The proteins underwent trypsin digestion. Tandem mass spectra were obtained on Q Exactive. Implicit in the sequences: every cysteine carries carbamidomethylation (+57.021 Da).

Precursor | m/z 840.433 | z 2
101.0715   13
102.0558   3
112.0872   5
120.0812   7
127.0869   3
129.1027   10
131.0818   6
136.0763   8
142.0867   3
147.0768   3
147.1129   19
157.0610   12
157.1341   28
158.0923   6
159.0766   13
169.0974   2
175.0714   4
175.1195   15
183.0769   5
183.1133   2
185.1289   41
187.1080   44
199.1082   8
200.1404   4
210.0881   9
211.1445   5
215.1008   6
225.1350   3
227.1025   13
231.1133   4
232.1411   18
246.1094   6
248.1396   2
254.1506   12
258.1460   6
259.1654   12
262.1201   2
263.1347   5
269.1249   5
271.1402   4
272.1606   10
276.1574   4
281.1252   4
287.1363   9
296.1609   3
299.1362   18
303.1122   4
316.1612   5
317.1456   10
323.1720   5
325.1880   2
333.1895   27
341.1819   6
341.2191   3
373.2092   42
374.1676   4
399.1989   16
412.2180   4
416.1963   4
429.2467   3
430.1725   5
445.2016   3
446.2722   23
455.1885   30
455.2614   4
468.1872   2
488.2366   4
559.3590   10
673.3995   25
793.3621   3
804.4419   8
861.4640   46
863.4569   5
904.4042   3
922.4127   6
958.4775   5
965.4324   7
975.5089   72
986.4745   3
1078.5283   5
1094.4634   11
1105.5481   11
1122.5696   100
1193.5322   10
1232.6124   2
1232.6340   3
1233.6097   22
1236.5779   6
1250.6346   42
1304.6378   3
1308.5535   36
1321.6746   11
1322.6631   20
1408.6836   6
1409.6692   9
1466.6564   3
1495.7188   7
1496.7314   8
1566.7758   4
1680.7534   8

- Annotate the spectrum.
  101.0715 immonium Q, 112.0872 immonium R-17, 120.0812 immonium F, 131.0818 AS-28 internal, 147.0768 SS-28 internal, 157.0610 SS-18 internal, 157.1341 a2, 158.0923 y1-17, 159.0766 AS internal, 175.0714 SS internal, 175.1195 y1, 185.1289 b2, 232.1411 y2, 246.1094 ASS internal, 254.1506 b3-18, 262.1201 FN internal, 269.1249 SAQ-18 internal, 272.1606 b3, 287.1363 SAQ internal, 303.1122 NGM internal, 316.1612 y3-17, 317.1456 ASSA internal, 333.1895 y3, 341.1819 b4-18, 341.2191 NLL internal, 374.1676 SSAQ internal, 412.2180 b5-18, 416.1963 GMNL internal, 429.2467 y4-17, 446.2722 y4, 559.3590 y5, 673.3995 y6, 804.4419 y7, 861.4640 y8, 958.4775 y9-17, 975.5089 y9, 1105.5481 y10-17, 1122.5696 y10, 1232.6124 y11-18, 1233.6097 y11-17, 1250.6346 y11, 1304.6378 y12-17, 1321.6746 y12, 1495.7188 y14, 1496.7314 y14 iso1, 1566.7758 y15

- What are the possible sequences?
  IASSAQFNGMNLLTGR - 99%

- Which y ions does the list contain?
  y1, y2, y3, y4, y5, y6, y7, y8, y9, y10, y11, y12, y14 and y15.

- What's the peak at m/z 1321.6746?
  m/z 1321.6746 represents y12, namely the last 12 residues (AQFNGMNLLTGR), charge 1+.

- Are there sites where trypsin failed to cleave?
  Missed sites: 0.

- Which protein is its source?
  Flagellin (flaB, A0A0B7GSK7, Treponema phagedenis), residues 124 to 139.